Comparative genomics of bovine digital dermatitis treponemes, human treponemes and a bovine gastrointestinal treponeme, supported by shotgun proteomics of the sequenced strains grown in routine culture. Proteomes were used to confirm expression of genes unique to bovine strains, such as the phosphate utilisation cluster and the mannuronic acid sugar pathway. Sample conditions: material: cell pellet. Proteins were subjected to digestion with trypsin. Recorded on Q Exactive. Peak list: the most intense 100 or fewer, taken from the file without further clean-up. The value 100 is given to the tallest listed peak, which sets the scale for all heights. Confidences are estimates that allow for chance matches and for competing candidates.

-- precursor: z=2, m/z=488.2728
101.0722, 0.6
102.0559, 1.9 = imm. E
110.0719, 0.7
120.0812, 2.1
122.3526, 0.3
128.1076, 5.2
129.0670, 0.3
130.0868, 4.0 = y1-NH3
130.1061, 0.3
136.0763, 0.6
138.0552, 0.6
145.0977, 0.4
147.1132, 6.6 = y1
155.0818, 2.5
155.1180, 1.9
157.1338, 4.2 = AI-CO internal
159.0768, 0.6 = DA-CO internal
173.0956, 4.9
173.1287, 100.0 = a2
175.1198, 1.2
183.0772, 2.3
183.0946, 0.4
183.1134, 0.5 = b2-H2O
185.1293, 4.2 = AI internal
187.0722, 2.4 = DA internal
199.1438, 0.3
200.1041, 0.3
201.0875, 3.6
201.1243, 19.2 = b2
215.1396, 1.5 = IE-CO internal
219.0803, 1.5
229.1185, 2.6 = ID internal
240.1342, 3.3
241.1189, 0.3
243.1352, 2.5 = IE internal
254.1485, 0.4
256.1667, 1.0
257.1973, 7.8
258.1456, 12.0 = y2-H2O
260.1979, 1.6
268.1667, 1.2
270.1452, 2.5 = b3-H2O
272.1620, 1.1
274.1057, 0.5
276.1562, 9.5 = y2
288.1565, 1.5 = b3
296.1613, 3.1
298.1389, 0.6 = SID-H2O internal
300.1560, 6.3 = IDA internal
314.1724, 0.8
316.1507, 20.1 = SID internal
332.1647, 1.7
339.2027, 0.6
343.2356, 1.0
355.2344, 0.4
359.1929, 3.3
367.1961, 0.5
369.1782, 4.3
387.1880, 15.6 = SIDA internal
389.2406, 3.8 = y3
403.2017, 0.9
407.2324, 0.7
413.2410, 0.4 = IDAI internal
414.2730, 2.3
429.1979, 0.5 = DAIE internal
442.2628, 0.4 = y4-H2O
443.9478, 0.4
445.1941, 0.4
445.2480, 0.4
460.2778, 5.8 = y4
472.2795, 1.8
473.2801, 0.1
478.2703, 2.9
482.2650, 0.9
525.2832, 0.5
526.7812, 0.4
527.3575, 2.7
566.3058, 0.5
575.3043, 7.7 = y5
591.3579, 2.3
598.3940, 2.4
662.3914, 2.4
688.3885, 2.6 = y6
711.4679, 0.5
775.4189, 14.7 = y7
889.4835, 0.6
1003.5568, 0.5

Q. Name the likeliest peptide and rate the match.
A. SLSIDAIEK [99%]
Looks chimeric with: EALAIAM[+15.9949]IK [z=2] - 201.0875 [b2] | 260.1979 [y2] | 314.1724 [b3] | 407.2324 [y3] | 478.2703 [y4] | 591.3579 [y5] | 662.3914 [y6]